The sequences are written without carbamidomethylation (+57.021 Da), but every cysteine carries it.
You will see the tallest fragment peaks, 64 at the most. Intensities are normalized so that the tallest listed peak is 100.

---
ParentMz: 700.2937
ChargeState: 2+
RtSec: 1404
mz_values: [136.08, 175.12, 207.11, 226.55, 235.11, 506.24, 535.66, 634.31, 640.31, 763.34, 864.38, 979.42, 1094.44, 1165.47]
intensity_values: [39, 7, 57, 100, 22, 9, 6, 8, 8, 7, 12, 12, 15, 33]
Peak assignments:
| m/z | ion |
|---|---|
| 136.08 | immonium Y |
| 175.12 | y1 |
| 207.11 | a2 |
| 235.11 | b2 |
| 506.24 | y4 |
| 634.31 | y5 |
| 763.34 | y6 |
| 864.38 | y7 |
| 979.42 | y8 |
| 1094.44 | b10 |
| 1165.47 | y10 |
Proposed peptide: AYADDTEQAEMR
ID confidence: near certain
PTMs: none; Elemental formula: C56H86N16O24S; Monoisotopic mass: 1398.5722 Da; Mass error: +0.5 ppm; Share of listed intensity explained: 66%; Measured neutral mass: 1398.573 Da; Residues whose order the peaks leave open: A1-Y2, A3-D4, A9-E10

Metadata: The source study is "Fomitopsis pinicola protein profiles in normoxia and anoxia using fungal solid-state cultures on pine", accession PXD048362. The biological material was derived from Fomitopsis pinicola. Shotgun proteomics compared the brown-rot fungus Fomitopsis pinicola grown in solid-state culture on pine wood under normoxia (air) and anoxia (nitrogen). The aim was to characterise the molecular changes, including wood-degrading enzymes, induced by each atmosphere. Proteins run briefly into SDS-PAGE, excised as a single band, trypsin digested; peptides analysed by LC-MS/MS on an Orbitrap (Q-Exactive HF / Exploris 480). Proteolytic enzyme: trypsin. Acquisition instrument: Orbitrap Exploris 480.